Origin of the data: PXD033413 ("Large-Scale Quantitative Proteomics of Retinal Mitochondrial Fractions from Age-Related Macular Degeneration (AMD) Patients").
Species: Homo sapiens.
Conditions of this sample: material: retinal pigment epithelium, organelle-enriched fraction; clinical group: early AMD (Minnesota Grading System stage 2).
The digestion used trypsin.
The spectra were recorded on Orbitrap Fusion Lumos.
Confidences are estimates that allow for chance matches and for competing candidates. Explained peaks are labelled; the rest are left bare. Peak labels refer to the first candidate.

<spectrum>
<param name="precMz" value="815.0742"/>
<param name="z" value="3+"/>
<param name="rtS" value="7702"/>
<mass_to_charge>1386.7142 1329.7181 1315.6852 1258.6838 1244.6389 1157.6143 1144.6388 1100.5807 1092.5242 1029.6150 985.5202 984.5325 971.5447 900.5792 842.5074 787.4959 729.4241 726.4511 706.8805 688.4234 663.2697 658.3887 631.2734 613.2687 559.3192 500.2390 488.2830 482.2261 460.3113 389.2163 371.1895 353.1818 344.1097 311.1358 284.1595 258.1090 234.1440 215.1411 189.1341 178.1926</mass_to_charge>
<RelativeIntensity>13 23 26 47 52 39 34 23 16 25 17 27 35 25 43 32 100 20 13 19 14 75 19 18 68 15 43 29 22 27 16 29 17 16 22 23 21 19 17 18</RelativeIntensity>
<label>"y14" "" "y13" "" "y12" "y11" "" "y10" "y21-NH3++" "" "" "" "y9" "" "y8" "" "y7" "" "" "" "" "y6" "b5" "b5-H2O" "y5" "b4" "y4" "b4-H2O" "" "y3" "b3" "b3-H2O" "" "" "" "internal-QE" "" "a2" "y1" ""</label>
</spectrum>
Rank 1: ELQEMVQAQAASGEELAVAVAER(me) (likely, 80%); alternatively ELQEMVQAQAASGEELAVAVAE(me)R (unlikely, 5%)
The peaks do not settle the modification site.
Taxon: Homo sapiens
Precursor neutral mass: 2442.201 Da